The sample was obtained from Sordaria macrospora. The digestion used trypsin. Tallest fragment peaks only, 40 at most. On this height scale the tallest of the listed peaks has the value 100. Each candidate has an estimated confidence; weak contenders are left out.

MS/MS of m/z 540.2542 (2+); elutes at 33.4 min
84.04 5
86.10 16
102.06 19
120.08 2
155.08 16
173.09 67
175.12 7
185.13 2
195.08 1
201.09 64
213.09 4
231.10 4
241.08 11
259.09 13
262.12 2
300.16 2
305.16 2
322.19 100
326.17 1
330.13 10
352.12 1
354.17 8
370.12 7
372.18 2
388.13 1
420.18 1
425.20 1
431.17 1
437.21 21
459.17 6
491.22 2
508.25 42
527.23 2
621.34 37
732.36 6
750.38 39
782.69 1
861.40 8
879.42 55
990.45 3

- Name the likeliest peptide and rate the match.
  1. AEEELADFR: firm, 99%

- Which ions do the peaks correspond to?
  322.19 y2 | 173.09 a2 | 201.09 b2 | 879.42 y7 | 508.25 y4 | 750.38 y6 | 621.34 y5 | 437.21 y3 | 102.06 imm. E | 86.10 imm. L/I | 259.09 EE internal | 241.08 EE-18 internal | 330.13 b3 | 861.40 y7-18 | 354.17 EEL-18 internal | 175.12 y1 | 370.12 EEE-18 internal | 732.36 y6-18 | 459.17 b4 | 84.04 imm. E-18 | 231.10 EE-28 internal | 990.45 y8-18 | 305.16 y2-17 | 372.18 EEL internal | 185.13 LA internal | 120.08 imm. F | 300.16 LAD internal | 491.22 y4-17 | 420.18 y3-17 | 388.13 EEE internal